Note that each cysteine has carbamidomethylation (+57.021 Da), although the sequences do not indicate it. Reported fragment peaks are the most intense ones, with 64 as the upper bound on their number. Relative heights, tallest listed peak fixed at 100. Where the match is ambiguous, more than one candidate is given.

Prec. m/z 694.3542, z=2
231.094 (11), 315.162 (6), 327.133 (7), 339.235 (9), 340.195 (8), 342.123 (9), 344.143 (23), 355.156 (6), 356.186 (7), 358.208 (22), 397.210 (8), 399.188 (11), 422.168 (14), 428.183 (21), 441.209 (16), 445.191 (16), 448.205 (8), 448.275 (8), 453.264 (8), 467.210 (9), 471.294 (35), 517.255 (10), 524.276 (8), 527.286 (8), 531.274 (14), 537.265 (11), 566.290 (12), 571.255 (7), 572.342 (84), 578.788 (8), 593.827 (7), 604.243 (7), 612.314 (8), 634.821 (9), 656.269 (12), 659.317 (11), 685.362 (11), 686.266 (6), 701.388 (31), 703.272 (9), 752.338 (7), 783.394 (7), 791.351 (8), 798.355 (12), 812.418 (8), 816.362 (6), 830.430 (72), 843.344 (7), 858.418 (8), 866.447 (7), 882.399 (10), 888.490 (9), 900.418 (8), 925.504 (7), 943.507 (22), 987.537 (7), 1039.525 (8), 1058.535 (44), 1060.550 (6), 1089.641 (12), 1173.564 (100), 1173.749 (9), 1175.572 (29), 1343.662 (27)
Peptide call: TIDDLEETLAS[-18.0106]AK
How sure: 85%
Close rivals: other (15%)
Mods: dehydration on S11
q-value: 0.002
Residues whose order the peaks leave open: T1-I2, A10-K13
Interpreted peaks:
  1173.564 y11
  572.342 y6
  830.430 y8
  1058.535 y10
  471.294 y5
  701.388 y7
  344.143 internal IDD
  358.208 y4
  943.507 y9
  445.191 b4
  798.355 b7-18
  634.821 y12-18^2
  812.418 y8-18
  340.195 y4-18
  925.504 y9-18
  816.362 b7

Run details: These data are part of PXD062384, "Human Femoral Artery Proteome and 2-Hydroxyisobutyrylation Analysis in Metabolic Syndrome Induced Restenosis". The sample was obtained from Homo sapiens. Enzyme used for proteolysis: trypsin. Which instrument? timsTOF Pro. The peak lists were processed by MaxQuant, which moves fragments of known charge to their 1+ m/z.